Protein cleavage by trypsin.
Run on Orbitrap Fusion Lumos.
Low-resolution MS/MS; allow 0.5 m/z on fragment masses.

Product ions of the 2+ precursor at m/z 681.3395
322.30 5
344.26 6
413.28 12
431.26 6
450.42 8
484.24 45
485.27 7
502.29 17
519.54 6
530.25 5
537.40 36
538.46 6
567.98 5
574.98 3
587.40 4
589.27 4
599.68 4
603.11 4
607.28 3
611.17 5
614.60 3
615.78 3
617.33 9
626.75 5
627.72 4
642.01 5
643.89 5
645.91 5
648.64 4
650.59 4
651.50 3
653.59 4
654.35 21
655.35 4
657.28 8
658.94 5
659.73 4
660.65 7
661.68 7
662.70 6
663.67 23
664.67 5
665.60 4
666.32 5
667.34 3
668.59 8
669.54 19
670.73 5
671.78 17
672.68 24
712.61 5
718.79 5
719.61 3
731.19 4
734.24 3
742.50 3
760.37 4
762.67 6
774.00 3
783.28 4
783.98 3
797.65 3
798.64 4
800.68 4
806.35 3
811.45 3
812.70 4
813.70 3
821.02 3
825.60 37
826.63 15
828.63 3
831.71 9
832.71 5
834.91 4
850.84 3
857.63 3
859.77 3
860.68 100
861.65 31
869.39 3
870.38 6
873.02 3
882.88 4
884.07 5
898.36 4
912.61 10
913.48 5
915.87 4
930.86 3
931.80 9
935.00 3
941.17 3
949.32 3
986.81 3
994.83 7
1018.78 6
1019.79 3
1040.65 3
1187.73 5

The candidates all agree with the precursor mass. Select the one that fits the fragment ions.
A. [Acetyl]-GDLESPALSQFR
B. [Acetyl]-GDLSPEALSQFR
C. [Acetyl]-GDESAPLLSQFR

(C)

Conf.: confident
Annotated peaks:
322.30	y(2)
450.42	y(3)
537.40	y(4)
650.59	y(5)
860.68	y(7)
931.80	y(8)
1018.78	y(9)
344.26	b(3)
431.26	b(4)
502.29	b(5)
825.60	b(8)
912.61	b(9)
1040.65	b(10)
1187.73	b(11)
413.28	b(4)-H2O
484.24	b(5)-H2O
672.68	prec-H2O++
485.27	b(5)-H2O M+1
538.46	y(4) M+1
826.63	b(8) M+1
861.65	y(7) M+1
913.48	b(9) M+1
1019.79	y(9) M+1